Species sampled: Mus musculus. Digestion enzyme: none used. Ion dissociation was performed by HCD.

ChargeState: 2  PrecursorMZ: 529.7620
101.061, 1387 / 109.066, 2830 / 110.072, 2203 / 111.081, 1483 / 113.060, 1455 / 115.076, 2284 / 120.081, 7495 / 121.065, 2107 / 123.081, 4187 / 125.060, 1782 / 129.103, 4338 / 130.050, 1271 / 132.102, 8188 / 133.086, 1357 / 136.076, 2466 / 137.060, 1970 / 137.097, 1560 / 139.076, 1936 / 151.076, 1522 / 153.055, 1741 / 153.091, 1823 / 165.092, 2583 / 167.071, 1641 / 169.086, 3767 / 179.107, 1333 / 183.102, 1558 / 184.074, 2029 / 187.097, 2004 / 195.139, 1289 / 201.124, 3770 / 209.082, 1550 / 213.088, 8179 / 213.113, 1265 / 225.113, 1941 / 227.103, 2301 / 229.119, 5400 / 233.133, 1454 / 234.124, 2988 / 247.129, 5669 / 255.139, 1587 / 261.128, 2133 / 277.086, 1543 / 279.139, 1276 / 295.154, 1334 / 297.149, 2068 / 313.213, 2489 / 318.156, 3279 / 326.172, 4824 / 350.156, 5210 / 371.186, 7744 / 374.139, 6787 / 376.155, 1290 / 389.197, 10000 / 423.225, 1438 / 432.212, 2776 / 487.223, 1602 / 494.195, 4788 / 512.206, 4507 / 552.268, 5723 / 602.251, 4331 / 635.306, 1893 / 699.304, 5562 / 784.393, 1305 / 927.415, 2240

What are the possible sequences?
- PDLPEM[+15.9949]LDL - 0.99

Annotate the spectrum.
132.102 = y1 | 213.088 = b2 | 229.119 = y2-H2O | 247.129 = y2 | 326.172 = b3 | 374.139 = int. PEM[+15.9949] | 376.155 = int. M[+15.9949]LD | 423.225 = b4 | 487.223 = int. LPEM[+15.9949] | 552.268 = b5 | 602.251 = int. PEM[+15.9949]LD | 635.306 = b6-CH4SO | 699.304 = b6 | 927.415 = b8